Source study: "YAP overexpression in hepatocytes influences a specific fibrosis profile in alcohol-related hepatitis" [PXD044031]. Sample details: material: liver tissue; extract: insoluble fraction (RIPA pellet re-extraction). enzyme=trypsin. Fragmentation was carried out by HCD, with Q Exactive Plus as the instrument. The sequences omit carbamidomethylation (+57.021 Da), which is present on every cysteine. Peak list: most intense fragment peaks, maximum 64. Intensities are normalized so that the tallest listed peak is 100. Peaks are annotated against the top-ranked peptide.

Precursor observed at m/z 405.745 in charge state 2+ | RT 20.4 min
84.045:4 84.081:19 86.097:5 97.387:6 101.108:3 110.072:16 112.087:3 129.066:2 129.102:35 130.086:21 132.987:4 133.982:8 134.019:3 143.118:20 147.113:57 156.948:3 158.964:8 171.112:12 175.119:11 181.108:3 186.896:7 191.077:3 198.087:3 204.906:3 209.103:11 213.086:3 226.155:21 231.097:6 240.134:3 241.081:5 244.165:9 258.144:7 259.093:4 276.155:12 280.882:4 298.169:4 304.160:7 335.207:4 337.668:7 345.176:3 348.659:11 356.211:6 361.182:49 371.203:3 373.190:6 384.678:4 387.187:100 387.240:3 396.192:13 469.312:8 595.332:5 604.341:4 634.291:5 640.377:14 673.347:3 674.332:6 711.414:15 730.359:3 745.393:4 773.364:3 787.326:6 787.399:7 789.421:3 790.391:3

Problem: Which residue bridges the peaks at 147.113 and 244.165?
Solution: A gap of 97.052 fits proline (P), residue mass 97.053.

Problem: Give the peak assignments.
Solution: 147.113 y1; 244.165 y2; 469.312 y4; 640.377 y6; 711.414 y7; 356.211 y7++; 171.112 b2; 129.102 y1-H2O; 130.086 y1-NH3; 226.155 y2-H2O; 143.118 a2; 84.081 imm. K-NH3; 101.108 imm. K

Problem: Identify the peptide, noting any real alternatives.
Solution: VAGNPKPK (confidence 0.99)

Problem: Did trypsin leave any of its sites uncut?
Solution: Count: 0.

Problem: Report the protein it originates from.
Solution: Palladin (PALLD, Q8WX93), residues 1024 to 1031.